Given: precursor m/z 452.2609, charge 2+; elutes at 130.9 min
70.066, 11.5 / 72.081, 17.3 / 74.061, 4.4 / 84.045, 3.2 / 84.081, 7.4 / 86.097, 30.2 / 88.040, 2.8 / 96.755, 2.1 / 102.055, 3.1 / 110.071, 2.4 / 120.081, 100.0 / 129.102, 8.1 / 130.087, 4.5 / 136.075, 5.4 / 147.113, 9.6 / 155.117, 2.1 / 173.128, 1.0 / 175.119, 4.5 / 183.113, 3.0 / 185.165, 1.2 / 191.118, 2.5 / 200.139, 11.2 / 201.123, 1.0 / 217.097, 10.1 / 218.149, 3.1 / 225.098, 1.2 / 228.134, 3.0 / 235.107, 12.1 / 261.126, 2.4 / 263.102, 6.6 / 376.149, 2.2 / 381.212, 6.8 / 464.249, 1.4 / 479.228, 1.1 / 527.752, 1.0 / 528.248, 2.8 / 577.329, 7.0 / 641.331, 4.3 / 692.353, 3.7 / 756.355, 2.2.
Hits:
* NLVSELTK	90%
Modifications: none
Elemental formula: C39H70N10O14
Theoretical neutral mass: 902.5073 Da
Precursor error: -0.1 ppm
Protein: Amine oxidase domain-containing protein (TRIADDRAFT_22982, B3RSB6)
Residues: 540-547
Precursor neutral mass: 902.507 Da
Residues whose order the peaks leave open: N1-L2, S4-T7
Peak assignments: 147.113 (y1), 577.329 (y5), 228.134 (b2), 129.102 (y1-18), 130.087 (y1-17), 200.139 (a2), 72.081 (Imm-V), 74.061 (Imm-T), 84.045 (Imm-E-18), 84.081 (Imm-K-17), 86.097 (Imm-L/I), 102.055 (Imm-E)

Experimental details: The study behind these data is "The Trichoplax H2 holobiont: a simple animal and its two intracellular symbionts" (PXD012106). The sample derives from Trichoplax sp. H2. Sample conditions: material: whole animals. Digested with trypsin. The instrument in this experiment was Q Exactive; ions were fragmented by HCD.